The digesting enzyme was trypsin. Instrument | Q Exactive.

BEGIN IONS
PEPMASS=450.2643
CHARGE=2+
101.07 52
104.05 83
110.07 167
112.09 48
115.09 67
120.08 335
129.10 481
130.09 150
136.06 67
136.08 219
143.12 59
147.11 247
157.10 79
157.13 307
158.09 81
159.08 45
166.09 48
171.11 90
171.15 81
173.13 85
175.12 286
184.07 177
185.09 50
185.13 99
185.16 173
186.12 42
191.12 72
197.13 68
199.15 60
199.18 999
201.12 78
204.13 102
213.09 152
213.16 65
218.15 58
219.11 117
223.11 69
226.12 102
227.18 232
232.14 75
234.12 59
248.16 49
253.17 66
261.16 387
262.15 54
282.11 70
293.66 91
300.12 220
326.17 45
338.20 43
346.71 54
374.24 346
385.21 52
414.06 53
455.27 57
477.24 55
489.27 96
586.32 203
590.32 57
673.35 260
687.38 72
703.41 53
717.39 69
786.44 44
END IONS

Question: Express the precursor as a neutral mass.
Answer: 898.514 Da, obtained as 2 × (m/z − 1.00728).

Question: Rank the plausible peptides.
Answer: LLSPDLGGK
ID confidence: very strong, 99%

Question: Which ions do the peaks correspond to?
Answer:
129.10  y1-H2O+
130.09  y1-NH3+
147.11  y1+
186.12  y2-H2O+
199.18  a2+
204.13  y2+
227.18  b2+
261.16  y3+
282.11  internal SPD-H2O
293.66  y6++
300.12  internal SPD
326.17  internal PDL
374.24  y4+
385.21  y8-NH3++
489.27  y5+
586.32  y6+
673.35  y7+
786.44  y8+

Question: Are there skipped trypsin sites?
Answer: None were missed.

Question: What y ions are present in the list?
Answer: y1, y2, y3, y4, y5, y6, y7 and y8.